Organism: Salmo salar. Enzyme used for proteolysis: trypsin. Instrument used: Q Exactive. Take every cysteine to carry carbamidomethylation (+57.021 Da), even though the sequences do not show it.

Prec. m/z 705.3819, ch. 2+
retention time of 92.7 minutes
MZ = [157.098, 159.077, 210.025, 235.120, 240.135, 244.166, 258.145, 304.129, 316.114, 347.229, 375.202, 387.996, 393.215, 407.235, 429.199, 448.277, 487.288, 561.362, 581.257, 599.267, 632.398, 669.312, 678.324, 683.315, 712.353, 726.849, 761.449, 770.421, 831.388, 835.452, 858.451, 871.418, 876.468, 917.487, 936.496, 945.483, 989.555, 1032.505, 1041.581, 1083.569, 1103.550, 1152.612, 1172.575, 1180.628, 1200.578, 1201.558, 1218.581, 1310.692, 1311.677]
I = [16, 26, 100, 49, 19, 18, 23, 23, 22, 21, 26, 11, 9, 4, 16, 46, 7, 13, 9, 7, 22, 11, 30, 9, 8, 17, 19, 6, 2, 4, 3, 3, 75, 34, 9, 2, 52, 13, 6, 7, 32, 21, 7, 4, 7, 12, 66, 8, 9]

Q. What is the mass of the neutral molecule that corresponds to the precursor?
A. Multiplying (m/z − 1.00728) by 2 gives a neutral mass of 1408.749 Da.

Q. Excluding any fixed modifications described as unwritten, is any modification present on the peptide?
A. Modifications to report: none.

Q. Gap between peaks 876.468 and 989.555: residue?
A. Measured gap 113.087 versus residue mass 113.084: a match to leucine or isoleucine (L/I).

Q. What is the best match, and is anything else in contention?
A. VGTYLDEAITSIK (firm)

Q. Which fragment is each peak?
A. y3 +SIK 347.23, y4 +T 448.28, y5 +I 561.36, y6 +A 632.40, y7 +E 761.45, y8 +D 876.47, y9 +L 989.56, y10 +Y 1152.61, y12 +GT 1310.69, b2 +VG 157.10, b3 +T 258.15, y8-H2O 858.45, b3-H2O 240.14, b8-H2O 831.39, internal-DEA 316.11, internal-LDEA 429.20

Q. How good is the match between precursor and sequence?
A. Against the calculated m/z of 705.3798, the error is +3.0 ppm.

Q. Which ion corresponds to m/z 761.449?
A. m/z 761.449 = y7; the last 7 residues (EAITSIK), charge 1+.

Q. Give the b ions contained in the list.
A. b2 and b3.

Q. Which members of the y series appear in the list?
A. y3, y4, y5, y6, y7, y8, y9, y10 and y12.